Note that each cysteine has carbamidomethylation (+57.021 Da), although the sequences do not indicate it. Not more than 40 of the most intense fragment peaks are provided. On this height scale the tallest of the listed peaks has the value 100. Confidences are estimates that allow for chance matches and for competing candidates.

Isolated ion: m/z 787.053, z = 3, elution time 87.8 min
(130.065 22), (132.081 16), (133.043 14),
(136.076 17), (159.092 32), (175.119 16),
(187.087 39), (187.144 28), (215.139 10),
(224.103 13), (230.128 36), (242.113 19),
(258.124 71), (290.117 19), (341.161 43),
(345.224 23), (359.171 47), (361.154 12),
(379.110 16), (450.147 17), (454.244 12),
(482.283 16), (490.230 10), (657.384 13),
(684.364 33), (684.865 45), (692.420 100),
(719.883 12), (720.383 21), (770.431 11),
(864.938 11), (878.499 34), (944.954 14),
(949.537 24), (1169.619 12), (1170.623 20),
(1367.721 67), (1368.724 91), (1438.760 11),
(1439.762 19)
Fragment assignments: 133.043: imm(C(cam)); 136.076: imm(Y); 159.092: imm(W); 175.119: y1; 187.144: int(TI-CO); 215.139: int(TI); 230.128: a2; 258.124: b2; 290.117: int(SMA); 341.161: b3-H2O; 345.224: y3; 359.171: b3; 361.154: int(ICS); 379.110: int(CSM); 450.147: int(CSMA); 454.244: b4-H2O; 482.283: y4; 490.230: int(PTGYA); 684.364: y12 2+; 684.865: y12 2+ iso1; 692.420: y6; 719.883: y13 2+; 878.499: y7; 949.537: y8; 1169.619: y10; 1367.721: y12; 1368.724: y12 iso1; 1438.760: y13
Peptide call: AWTICSMAAPTGYAWPLHGIR (0.99)
Share of listed intensity explained: 80%; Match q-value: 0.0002; Order not fixed by the main ion series: A1-W2, I4-A8, P10-T11, G12-Y13, P16-L17, G19-I20

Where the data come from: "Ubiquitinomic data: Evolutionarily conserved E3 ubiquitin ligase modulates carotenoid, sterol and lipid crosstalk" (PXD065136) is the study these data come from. The sample is from Phaffia rhodozyma. Recorded for this sample: strain: CBS 6938; genotype: wild type; material: cells; time: 12 h culture; extract: K-ε-GG ubiquitin remnant peptide enrichment. Protease for the digest: trypsin. The fragmentation method was HCD, and the measurements were made on Q Exactive HF-X.